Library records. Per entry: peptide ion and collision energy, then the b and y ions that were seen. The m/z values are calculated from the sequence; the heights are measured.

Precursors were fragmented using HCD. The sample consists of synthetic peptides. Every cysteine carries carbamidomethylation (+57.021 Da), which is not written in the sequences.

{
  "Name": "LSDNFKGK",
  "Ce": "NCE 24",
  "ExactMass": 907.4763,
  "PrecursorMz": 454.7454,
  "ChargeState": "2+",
  "productMz": [147.1128,201.1234,204.1343,316.1503,332.2292,354.6874,398.2034,479.2976,577.2617,593.3406,708.3675,795.3995],
  "relInt": [13.0,29.0,12.0,5.0,5.0,11.0,51.0,5.0,5.0,20.0,68.0,100.0],
  "label": ["y1","b2","y2","b3","y3","y6^2","y7^2","y4","b5","y5","y6","y7"]
}

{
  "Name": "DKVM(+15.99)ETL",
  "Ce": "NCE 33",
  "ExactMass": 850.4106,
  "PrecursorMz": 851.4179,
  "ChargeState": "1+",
  "productMz": [132.1019,233.1496,244.1292,343.1976,362.1922,490.2330,509.2276,608.2960,619.2756,720.3232,736.3909],
  "relInt": [7.0,23.0,95.0,100.0,14.0,46.0,58.0,18.0,42.0,33.0,33.0],
  "label": ["y1","y2","b2","b3","y3","b4","y4","y5","b5","b6","y6"]
}

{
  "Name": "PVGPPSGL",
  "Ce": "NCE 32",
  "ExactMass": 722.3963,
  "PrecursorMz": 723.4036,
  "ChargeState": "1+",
  "productMz": [254.1499,276.1554,351.2027,373.2082,470.2609,527.2824,535.2875,592.3090,626.3508],
  "relInt": [6.0,3.0,8.0,21.0,100.0,65.0,5.0,6.0,5.0],
  "label": ["b3","y3","b4","y4","y5","y6","b6","b7","y7"]
}

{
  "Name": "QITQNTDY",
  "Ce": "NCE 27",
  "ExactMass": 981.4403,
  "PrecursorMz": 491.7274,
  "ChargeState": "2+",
  "productMz": [182.0812,242.1499,297.1081,343.1976,471.2562,585.2991,686.3468,801.3737],
  "relInt": [100.0,4.0,23.0,6.0,8.0,9.0,7.0,13.0],
  "label": ["y1","b2","y2","b3","b4","b5","b6","b7"]
}